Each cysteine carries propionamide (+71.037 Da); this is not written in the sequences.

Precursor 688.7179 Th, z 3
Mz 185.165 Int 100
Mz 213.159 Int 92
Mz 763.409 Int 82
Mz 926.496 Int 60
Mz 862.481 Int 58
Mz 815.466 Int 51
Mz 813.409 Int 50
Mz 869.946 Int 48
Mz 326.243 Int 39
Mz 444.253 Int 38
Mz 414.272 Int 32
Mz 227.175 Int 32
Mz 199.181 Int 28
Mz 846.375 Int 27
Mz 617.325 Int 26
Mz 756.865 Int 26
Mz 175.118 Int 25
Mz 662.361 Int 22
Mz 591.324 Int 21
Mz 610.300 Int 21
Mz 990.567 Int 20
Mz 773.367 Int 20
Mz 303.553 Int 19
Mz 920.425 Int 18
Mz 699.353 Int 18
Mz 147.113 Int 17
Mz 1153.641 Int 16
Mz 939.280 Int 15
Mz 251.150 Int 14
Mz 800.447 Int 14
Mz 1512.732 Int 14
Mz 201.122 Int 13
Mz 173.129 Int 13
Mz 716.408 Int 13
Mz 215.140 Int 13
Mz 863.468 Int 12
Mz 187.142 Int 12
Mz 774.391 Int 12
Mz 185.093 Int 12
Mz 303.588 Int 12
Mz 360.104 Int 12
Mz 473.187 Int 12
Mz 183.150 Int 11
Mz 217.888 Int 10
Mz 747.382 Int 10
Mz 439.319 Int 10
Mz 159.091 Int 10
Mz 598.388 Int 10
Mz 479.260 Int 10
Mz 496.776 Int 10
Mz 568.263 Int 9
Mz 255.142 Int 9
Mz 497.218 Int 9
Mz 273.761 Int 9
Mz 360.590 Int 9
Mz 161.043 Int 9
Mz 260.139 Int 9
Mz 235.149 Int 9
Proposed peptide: VLLLIDDEYKVTAFPATR, 0.99
Modified residues: none
Chemical formula: C96H154N22O28
Explained intensity: 62%
Measured neutral mass: 2063.132 Da
Order not shown by the fragments: V1-L2, D7-E8, P15-T17
Fragment ions: y1 +R (175.12), y4 +PAT (444.25), y5 +F (591.32), y6 +A (662.36), y7 +T (763.41), y8 +V (862.48), y9 +K (990.57), y10 +Y (1153.64), y12²⁺ +DE (699.35), y13 +D (1512.73), y13²⁺ (756.87), y14²⁺ +I (813.41), y15²⁺ +L (869.95), y16²⁺ +L (926.50), b2 +VL (213.16), b3 +L (326.24), a2 (185.17), internal VT-CO (173.13), internal LL-CO (199.18), internal VT (201.12), internal LL (227.18), internal DDE (360.10), internal IDDE (473.19)

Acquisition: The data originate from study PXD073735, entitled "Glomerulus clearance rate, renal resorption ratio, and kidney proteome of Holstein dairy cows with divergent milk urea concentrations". Organism of origin: Bos taurus. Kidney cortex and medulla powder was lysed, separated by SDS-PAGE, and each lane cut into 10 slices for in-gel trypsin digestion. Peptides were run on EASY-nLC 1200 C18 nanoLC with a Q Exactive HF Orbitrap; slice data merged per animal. Sample conditions: strain: German Holstein; material: kidney cortex and medulla; medium: total mixed ration, 15% crude protein. enzyme=trypsin. Data were collected on Q Exactive HF.